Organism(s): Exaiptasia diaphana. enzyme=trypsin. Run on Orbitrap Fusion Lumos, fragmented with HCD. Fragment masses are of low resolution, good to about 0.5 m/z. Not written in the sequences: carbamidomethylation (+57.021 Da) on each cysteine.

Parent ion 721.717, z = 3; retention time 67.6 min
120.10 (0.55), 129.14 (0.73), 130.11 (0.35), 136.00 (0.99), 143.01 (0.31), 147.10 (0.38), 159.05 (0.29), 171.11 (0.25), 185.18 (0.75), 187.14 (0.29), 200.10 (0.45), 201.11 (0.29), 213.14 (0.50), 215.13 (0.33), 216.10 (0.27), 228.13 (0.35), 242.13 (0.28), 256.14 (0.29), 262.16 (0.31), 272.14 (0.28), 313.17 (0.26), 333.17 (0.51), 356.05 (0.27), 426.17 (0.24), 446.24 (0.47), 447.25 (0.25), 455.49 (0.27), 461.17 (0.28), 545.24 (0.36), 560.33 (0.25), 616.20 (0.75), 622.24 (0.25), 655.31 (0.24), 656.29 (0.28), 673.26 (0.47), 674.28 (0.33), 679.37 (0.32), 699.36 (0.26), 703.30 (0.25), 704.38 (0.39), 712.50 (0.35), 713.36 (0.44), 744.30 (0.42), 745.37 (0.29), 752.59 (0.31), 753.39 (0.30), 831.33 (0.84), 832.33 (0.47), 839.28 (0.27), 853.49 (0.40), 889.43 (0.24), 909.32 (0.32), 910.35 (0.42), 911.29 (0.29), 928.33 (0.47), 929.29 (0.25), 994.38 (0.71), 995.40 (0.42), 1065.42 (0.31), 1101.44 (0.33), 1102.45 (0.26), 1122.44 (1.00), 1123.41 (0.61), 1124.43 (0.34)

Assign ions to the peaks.
147.10	y1 +K
262.16	y2 +D
333.17	y3 +A
446.24	y4 +I
545.24	y5 +V
616.20	y6 +A
744.30	y7 +Q
831.33	y8 +S
994.38	y9 +Y
1065.42	y10 +A
1122.44	y11 +G
213.14	b2 +IV
673.26	b7
928.33	b10 +PSA
655.31	b7-H2O
656.29	b7-NH3
839.28	b9-H2O
910.35	b10-H2O
272.14	a3
136.00	imm Y
832.33	y8 13C
911.29	b10-H2O 13C
929.29	b10 13C
995.40	y9 13C
1123.41	y11 13C

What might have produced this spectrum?
IVSTSNAPSAIGAYSQAVIADK - very high

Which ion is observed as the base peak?
The ion y11 accounts for m/z 1122.44: the last 11 residues (GAYSQAVIADK), charge 1+.